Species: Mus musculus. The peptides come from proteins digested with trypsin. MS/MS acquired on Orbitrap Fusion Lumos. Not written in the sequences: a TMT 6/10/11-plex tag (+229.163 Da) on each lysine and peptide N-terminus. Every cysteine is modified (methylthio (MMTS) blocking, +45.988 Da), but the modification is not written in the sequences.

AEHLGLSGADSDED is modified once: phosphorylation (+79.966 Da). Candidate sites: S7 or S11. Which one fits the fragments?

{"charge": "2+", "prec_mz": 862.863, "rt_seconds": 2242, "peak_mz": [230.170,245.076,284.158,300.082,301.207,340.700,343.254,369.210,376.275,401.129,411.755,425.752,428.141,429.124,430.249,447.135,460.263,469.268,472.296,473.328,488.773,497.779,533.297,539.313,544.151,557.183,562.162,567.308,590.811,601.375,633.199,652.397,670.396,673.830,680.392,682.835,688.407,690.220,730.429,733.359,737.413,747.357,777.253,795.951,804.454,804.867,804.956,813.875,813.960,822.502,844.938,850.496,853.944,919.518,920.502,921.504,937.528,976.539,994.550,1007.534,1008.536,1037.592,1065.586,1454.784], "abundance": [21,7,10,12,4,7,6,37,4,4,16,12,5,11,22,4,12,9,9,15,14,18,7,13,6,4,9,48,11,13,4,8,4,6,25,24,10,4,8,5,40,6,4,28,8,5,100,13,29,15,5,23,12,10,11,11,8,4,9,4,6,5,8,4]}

It is on S11, making the peptide AEHLGLSGADS(ph)DED. The observation of b8^2 at 497.779, b10^2 at 590.811 and b8 at 994.550 is consistent with S11 and inconsistent with S7.

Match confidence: 99%
Fragment ions: 230.170 = whole tag; 245.076 = y2-H2O; 301.207 = b1; 430.249 = b2; 447.135 = y4-H3PO4; 460.263 = b7-H2O^2; 469.268 = b7^2; 488.773 = b8-H2O^2; 497.779 = b8^2; 533.297 = b9^2; 539.313 = a3; 562.162 = y5-H3PO4; 567.308 = b3; 590.811 = b10^2; 633.199 = y6-H3PO4; 652.397 = a4; 680.392 = b4; 682.835 = b12-H3PO4^2; 690.220 = y7-H3PO4; 737.413 = b5; 747.357 = b13-H3PO4^2; 777.253 = y8-H3PO4; 813.875 = p-H3PO4^2; 822.502 = a6; 850.496 = b6; 919.518 = b7-H2O; 937.528 = b7; 976.539 = b8-H2O; 994.550 = b8; 1037.592 = a9; 1065.586 = b9